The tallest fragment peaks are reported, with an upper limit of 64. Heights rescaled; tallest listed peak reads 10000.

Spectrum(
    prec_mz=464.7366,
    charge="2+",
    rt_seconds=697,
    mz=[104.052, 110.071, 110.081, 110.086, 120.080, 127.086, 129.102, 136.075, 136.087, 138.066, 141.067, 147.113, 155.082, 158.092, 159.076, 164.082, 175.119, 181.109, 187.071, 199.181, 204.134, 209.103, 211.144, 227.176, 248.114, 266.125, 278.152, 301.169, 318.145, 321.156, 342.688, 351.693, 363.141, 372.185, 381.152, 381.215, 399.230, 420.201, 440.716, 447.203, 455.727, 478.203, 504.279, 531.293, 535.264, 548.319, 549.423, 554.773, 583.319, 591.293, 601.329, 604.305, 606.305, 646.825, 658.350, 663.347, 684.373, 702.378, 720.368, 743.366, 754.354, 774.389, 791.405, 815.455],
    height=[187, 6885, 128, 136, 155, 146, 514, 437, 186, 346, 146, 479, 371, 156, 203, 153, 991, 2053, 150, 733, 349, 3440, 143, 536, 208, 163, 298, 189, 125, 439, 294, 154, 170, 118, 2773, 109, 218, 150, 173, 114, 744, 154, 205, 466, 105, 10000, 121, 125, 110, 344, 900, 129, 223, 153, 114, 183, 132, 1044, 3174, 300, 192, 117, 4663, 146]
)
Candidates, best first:
- HAGDPLYR	very strong
Modified residues: none
Mass error: +2.6 ppm
Bond coverage: 7 of 7
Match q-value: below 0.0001
Protein's organism: Cellulophaga lytica
Observed mass: 927.459 Da
Order taken from the database: none
Peak assignments:
- 175.12: y1
- 548.32: y4
- 663.35: y5
- 720.37: y6
- 791.41: y7
- 209.10: b2
- 266.13: b3
- 381.15: b4
- 478.20: b5
- 591.29: b6
- 754.35: b7
- 158.09: y1-NH3
- 321.16: y2-NH3
- 531.29: y4-NH3
- 248.11: b3-H2O
- 363.14: b4-H2O
- 181.11: a2
- 455.73: parent-H2O²⁺
- 211.14: int. PL
- 110.07: Imm-H
- 136.08: Imm-Y

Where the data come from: The study's record names Cellulophaga lytica and Pseudosulfitobacter pseudonitzschiae. Experimental condition: material: cells from agar colonies; medium: RMAR agar (1.2% agar). enzyme=trypsin. The fragmentation method was HCD, and the measurements were made on Orbitrap Exploris 480.